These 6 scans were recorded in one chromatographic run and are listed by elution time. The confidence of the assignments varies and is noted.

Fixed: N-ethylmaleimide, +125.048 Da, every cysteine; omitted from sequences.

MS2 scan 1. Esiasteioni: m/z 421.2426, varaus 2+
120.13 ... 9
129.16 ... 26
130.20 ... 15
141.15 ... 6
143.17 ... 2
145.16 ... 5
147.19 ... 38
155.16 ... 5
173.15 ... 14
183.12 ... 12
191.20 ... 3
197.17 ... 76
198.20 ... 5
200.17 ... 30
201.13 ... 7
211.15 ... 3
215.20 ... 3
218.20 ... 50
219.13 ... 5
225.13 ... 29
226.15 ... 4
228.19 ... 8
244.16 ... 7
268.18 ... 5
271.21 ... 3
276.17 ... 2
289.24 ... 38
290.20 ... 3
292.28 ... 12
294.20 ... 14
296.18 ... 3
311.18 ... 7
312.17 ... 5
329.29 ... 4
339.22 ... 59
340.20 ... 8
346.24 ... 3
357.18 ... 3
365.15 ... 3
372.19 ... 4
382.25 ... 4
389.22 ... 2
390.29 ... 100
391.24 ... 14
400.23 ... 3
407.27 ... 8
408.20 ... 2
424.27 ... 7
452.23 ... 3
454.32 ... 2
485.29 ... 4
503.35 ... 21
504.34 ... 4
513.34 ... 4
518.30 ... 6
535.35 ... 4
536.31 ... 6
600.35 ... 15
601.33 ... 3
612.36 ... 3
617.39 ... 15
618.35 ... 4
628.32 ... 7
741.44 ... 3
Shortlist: {"(+26.02)-AVAALDGAK": "fairly high"}
Calculated mass: 840.4705 Da | Intensity explained: 55% | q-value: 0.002 | Residues whose order the peaks leave open: A1-V2, D6-G7
Labelled peaks: 129.16: y1-H2O, 147.19: y1, 197.17: b2, 200.17: y2-H2O, 218.20: y2, 268.18: b3, 339.22: b4, 390.29: y4, 391.24: y4+i, 485.29: y5-H2O, 503.35: y5, 504.34: y5+i

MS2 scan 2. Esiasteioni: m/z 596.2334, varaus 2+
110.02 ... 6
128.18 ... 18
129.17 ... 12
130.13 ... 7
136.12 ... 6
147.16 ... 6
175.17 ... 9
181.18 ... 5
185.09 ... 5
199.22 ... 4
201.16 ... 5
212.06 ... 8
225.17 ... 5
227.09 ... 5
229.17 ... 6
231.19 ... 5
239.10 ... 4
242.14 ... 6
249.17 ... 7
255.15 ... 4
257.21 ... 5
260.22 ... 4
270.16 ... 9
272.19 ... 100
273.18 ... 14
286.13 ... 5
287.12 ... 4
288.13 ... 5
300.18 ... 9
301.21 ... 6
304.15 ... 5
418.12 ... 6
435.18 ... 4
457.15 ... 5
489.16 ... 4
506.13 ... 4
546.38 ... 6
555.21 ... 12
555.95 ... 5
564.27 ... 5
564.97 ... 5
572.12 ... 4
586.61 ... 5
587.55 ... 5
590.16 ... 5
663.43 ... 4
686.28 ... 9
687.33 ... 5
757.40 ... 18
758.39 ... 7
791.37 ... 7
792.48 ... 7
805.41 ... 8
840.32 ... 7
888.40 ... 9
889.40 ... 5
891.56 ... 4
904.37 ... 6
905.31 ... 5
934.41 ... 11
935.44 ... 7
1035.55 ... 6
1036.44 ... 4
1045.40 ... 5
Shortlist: {"(+42.01)-NM(+15.99)MAACDPR": "medium", "(+42.01)-NMM(+15.99)AACDPR": "very low"}
Labelled peaks for the first candidate: 175.17: y1, 255.15: y2-NH3, 272.19: y2, 286.13: b2-H2O, 304.15: b2, 418.12: b3-NH3, 435.18: b3, 489.16: b4-NH3, 506.13: b4, 686.28: y5, 687.33: y5+i, 757.40: y6, 758.39: y6+i, 805.41: b6, 888.40: y7, 889.40: y7+i, 1035.55: y8, 1036.44: y8+i

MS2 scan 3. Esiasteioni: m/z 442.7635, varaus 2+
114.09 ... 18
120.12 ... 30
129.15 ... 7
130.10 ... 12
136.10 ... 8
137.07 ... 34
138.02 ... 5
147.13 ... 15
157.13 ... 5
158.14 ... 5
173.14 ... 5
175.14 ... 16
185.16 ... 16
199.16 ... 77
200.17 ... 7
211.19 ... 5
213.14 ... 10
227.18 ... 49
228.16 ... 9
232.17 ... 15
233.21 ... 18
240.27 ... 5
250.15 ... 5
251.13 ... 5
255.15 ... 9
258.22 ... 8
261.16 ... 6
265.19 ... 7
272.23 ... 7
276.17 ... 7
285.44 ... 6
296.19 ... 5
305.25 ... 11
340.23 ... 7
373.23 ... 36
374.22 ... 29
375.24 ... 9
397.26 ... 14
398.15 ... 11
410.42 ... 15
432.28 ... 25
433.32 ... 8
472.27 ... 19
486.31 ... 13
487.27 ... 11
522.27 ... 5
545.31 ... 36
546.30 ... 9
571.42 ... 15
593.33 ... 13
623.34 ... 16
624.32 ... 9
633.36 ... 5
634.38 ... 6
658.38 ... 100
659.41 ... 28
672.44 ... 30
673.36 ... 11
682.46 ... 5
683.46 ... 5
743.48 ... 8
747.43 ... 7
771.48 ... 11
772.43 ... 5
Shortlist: {"(+26.02)-SINGLINK": "medium", "IIWPLDK": "very low", "LLLCVAK": "very low"}
Labelled peaks for the first candidate: 114.09: b1, 129.15: y1-H2O, 130.10: y1-NH3, 147.13: y1, 199.16: a2, 227.18: b2, 261.16: y2, 374.22: y3, 375.24: y3+i, 658.38: y6, 659.41: y6+i, 771.48: y7, 772.43: y7+i

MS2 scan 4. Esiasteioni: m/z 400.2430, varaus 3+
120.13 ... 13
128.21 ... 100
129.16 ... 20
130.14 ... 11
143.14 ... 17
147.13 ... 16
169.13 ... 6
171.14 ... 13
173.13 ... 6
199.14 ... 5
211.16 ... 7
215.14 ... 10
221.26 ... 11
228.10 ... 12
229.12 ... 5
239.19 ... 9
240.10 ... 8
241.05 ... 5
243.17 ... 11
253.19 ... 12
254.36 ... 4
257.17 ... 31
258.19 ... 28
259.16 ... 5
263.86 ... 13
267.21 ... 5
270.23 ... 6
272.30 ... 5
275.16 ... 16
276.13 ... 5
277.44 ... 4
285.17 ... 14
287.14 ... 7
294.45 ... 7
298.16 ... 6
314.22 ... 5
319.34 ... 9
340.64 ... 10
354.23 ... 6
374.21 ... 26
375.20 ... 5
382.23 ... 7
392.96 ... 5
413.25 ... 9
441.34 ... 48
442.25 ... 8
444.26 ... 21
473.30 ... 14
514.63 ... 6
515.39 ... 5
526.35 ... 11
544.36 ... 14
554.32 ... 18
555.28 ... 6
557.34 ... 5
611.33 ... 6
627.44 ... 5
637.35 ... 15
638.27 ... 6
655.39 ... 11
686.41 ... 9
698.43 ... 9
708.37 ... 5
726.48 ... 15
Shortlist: {"(+42.01)-IRELTAVVQK": "medium"}
Labelled peaks: 128.21: a1, 147.13: y1, 221.26: b3^2, 257.17: y2-H2O, 275.16: y2, 319.34: b5-H2O^2, 374.21: y3, 375.20: y3+i, 413.25: a3 or b7^2, 441.34: b3, 442.25: b3+i, 444.26: y8^2, 473.30: y4, 544.36: y5, 554.32: b4, 555.28: b4+i, 637.35: b5-H2O, 638.27: b5-H2O+i, 655.39: b5, 708.37: b6-H2O, 726.48: b6

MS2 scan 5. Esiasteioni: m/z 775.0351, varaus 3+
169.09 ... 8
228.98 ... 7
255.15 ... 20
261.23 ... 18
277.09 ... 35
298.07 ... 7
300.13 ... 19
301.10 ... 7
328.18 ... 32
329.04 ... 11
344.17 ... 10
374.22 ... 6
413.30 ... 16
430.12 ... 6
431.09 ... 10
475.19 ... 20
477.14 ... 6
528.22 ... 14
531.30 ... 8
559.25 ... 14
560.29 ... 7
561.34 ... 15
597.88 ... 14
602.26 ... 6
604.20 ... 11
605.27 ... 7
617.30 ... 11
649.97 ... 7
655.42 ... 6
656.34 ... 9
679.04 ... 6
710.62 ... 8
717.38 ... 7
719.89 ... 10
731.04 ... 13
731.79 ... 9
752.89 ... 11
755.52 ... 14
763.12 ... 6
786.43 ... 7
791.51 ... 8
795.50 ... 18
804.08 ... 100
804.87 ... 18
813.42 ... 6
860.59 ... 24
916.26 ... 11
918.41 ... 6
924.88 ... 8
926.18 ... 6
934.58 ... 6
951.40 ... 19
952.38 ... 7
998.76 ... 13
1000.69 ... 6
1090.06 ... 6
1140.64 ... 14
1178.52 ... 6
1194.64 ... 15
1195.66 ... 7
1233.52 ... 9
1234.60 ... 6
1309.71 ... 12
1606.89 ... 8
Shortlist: {"CVFELPAEN(+0.98)DKPHDVEINK": "fairly high"}
Molecular formula: C102H155N25O35S | Calculated mass: 2322.0838 Da | Intensity explained: 49% | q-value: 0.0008 | Residues whose order the peaks leave open: C1-V2, L5-P6, D10-K11, P12-E16, N18-K19
Labelled peaks: 261.23: y2, 300.13: a2, 328.18: b2, 374.22: y3, 475.19: b3, 531.30: y9-H2O^2, 597.88: y10^2, 604.20: b4, 617.30: y16^3, 655.42: y11^2, 719.89: y12^2, 755.52: y13^2, 786.43: a6, 804.08: y14^2 or b13^2, 860.59: y15^2, 924.88: y16^2, 934.58: y8-NH3, 951.40: y8, 952.38: y8+i, 998.76: y17^2, 1194.64: y10, 1195.66: y10+i, 1309.71: y11

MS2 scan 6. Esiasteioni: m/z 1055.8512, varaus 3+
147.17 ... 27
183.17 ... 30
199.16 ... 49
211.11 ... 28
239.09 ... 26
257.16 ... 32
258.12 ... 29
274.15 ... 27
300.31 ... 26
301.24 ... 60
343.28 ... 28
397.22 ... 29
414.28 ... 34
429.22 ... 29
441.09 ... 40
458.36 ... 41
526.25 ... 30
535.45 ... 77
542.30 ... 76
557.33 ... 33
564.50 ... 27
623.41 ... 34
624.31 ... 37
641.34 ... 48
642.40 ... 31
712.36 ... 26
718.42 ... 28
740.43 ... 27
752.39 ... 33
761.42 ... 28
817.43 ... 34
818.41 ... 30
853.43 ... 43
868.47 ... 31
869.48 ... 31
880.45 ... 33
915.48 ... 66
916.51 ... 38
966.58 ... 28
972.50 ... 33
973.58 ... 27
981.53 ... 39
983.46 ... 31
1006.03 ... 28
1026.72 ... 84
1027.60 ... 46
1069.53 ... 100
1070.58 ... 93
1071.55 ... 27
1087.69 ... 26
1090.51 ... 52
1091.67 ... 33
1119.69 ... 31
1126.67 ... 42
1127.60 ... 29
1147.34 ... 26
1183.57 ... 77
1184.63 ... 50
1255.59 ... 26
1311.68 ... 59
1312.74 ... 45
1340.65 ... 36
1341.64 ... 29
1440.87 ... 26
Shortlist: {"(+42.01)-ELEQVCNPIISGLYQGAGGPGPGGFGAQGPK": "medium"}
Labelled peaks: 147.17: y1, 257.16: a2, 301.24: y3, 397.22: b3-NH3, 414.28: b3, 429.22: y4, 458.36: y10^2, 535.45: y12^2, 542.30: b4, 557.33: y6, 624.31: b5-NH3, 641.34: b5, 761.42: y8, 818.41: y9, 915.48: y10, 916.51: y10+i, 972.50: y11, 983.46: b7, 1069.53: y12, 1126.67: y13, 1127.60: y13+i, 1183.57: y14, 1184.63: y14+i, 1311.68: y16

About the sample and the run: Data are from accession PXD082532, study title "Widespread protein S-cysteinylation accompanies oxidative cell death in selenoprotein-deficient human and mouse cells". The study covers Homo sapiens and Mus musculus. The sample: extract: in-gel tryptic digest. Protease: trypsin. The peptide ions were fragmented by HCD; the mass spectrometer was Orbitrap Fusion Lumos. Low-resolution MS/MS; allow 0.5 m/z on fragment masses.